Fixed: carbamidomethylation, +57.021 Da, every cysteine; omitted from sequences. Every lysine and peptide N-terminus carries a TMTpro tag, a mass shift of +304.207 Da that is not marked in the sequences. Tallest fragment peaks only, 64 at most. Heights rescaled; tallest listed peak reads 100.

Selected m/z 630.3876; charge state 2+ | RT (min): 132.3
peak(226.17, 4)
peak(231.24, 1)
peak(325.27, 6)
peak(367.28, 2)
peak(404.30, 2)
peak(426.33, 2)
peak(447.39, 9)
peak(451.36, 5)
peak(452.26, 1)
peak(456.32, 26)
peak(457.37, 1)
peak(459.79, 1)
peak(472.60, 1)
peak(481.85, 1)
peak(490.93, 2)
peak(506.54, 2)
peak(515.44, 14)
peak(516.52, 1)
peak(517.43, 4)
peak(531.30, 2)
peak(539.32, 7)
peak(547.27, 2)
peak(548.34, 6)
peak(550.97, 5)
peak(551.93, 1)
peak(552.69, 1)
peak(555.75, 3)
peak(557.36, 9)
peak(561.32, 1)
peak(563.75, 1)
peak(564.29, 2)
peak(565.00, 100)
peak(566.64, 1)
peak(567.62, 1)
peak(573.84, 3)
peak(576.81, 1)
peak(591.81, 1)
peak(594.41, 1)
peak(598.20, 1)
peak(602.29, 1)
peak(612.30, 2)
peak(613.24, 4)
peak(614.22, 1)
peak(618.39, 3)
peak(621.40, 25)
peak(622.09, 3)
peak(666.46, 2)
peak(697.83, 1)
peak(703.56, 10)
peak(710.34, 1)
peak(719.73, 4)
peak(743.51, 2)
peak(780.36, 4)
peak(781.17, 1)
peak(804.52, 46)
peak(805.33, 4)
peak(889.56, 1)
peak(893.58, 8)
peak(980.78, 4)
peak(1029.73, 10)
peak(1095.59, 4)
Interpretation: VLWTPQVL
P(correct): 98%
Mods: only the fixed ones
Precursor error: -0.3 ppm
Explained intensity: 38%
Cleavages seen: 4 of 7
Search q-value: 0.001
From protein: Galactose mutarotase (Galm, Q8K157)
Protein positions: 116-123
Taxon: Mus musculus
Measured neutral mass: 1258.761 Da
Stretches of unproven order: V1-L2, P5-Q6, V7-L8
Identified fragments:
y4: 456.32
y4 isotope: 457.37
b2: 517.43
y5-H2O: 539.32
y5: 557.36
p-H2O++: 621.40
b3: 703.56
b4: 804.52
b4 isotope: 805.33
b6: 1029.73

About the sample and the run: The material is from Mus musculus. Half retinas extracted in methanol:acetonitrile:water, protein pellets resolubilized, reduced, alkylated, trypsin digested, C18 cleaned, TMTpro 16-plex labelled with pooled carrier; nanoLC 180 min on Orbitrap Eclipse with FAIMS, SPS MS3 real-time search, positive mode. Experimental condition: material: retina; mixed conditions: nine mouse strains at 4, 12 and 18 months, both sexes, plus pooled carrier channel. The peptides result from digestion with trypsin. Acquisition: CID on Orbitrap Eclipse. Fragment masses are of low resolution, good to about 0.5 m/z.